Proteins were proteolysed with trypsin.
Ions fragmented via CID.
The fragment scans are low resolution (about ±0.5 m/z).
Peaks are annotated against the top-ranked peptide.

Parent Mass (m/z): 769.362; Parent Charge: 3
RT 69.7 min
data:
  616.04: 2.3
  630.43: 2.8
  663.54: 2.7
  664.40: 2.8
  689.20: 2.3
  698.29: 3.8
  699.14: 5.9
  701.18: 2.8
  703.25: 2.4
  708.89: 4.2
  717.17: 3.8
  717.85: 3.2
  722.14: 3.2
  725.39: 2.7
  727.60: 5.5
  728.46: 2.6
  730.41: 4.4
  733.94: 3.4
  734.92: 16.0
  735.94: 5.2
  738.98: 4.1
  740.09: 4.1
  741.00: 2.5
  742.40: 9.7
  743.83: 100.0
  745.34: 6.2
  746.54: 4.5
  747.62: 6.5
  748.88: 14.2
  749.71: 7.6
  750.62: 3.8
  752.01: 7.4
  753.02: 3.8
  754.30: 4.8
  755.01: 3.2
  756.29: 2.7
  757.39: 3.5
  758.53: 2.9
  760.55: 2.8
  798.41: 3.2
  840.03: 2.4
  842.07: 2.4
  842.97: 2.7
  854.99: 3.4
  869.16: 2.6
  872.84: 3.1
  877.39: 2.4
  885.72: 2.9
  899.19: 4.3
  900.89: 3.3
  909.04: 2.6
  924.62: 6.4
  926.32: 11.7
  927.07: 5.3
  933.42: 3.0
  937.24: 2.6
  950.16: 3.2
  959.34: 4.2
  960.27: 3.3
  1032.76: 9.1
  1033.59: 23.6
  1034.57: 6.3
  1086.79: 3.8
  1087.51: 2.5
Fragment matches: 1032.76 y17(2+)
Candidate sequences:
1. [Carbamidomethyl]-LAFAYLEDLHSEFDEQHGK [35%]
2. none of these [65%]